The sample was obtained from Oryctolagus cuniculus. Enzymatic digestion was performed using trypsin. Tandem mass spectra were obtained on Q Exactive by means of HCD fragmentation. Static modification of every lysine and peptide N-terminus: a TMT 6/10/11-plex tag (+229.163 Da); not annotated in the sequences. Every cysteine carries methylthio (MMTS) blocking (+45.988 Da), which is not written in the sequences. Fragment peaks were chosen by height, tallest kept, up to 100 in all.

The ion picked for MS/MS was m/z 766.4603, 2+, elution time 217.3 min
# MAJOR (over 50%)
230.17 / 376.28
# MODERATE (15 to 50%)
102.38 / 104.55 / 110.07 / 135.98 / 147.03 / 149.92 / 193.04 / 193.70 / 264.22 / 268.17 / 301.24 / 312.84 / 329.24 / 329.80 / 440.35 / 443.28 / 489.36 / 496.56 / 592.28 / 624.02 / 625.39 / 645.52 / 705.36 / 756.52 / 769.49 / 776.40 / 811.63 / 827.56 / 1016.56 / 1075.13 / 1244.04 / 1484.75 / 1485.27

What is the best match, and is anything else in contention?
VNCLAPGLIK (secure, 99%)

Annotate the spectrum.
230.17  whole tag
268.17  int PGL
301.24  a1
329.24  b1
376.28  y1
443.28  b2
489.36  y2
592.28  b3
705.36  b4
756.52  y5
776.40  b5
827.56  y6

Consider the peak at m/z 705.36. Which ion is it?
The identity of the m/z 705.36 peak is b4: the first 4 residues (VNCL), charge 1+.